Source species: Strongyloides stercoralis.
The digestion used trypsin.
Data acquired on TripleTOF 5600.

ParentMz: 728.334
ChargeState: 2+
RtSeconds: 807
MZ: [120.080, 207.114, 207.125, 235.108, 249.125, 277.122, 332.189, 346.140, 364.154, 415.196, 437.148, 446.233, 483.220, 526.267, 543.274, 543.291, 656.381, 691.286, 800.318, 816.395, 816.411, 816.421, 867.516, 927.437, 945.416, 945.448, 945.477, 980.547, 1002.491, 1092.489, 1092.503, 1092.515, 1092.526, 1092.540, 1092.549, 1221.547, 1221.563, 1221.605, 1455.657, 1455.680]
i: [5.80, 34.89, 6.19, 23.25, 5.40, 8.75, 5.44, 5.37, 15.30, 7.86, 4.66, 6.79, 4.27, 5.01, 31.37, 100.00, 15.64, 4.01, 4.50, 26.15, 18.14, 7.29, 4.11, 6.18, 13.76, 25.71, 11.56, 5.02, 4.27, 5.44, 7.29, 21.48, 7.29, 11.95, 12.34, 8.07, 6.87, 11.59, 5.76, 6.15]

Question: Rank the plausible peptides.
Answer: SFEFEC(cam)LPGGGQK
Probability: 0.99

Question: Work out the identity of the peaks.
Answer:
immonium F 120.08
a2 207.11
b2 235.11
y3 332.19
b3-H2O 346.14
b3 364.15
internal FEC(cam) 437.15
y5 446.23
y6-NH3 526.27
y6 543.29
y7 656.38
y8 816.41
y9-H2O 927.44
y9 945.45
y10 1092.52
y11 1221.56
precursor 1455.66

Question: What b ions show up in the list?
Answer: b2 and b3.

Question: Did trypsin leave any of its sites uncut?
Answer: Count: 0.

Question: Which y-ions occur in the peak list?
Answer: y3, y5, y6, y7, y8, y9, y10 and y11.

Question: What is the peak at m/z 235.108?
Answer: Ion: b2. m/z: 235.108. Corresponds to the first 2 residues (SF), charge 1+.